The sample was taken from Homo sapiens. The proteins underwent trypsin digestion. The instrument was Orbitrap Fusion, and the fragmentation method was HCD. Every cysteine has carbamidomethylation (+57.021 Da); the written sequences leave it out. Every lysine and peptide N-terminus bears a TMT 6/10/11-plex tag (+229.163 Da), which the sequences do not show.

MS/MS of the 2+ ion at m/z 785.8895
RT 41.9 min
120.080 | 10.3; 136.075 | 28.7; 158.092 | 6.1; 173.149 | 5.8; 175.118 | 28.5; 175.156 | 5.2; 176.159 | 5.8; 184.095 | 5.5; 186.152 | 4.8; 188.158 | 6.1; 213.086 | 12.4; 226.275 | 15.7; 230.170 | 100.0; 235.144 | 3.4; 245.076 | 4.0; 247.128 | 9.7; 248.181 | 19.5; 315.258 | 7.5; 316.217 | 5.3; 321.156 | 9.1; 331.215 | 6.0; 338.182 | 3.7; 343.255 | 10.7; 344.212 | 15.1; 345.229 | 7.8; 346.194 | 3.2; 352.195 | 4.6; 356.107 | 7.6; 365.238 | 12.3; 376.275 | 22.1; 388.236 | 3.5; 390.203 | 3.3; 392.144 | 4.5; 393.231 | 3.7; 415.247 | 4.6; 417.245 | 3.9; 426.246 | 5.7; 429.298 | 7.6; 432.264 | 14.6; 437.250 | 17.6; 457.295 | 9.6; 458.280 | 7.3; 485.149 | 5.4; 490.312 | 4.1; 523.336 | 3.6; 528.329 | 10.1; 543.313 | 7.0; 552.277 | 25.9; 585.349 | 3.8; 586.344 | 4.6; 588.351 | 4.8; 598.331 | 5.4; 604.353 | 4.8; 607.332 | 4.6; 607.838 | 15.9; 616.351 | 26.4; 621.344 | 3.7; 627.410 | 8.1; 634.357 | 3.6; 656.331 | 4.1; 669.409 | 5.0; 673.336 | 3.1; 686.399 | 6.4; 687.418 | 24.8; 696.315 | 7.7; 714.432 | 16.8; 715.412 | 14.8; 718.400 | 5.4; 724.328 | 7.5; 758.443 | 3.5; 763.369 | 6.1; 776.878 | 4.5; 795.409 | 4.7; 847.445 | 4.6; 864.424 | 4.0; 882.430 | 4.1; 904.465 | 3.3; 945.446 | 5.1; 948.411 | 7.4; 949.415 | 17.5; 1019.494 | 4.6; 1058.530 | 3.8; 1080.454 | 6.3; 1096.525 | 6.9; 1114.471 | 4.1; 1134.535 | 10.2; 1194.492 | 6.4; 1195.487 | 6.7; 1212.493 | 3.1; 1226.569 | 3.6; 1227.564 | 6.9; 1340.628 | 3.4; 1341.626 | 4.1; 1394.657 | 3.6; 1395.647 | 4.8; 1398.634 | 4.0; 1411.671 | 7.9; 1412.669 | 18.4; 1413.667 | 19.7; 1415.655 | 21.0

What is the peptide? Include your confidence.
NLFNEGN(+0.98)DVYR
Reliability: 0.99
Not ruled out: none found

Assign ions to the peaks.
ion	m/z
imm F	120.08
imm Y	136.08
y1-17	158.09
y1	175.12
intact tag	230.17
a1	316.22
y2-17	321.16
y2	338.18
b1	344.21
a2	429.30
y3	437.25
b2	457.30
y4	552.28
b3-18	586.34
b4	718.40
y6	724.33
precursor-18^2	776.88
b5	847.45
b6	904.47
y8-18	949.42
b7	1019.49
y9	1114.47
b8	1134.54
y10	1227.56

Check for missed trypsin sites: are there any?
None were missed.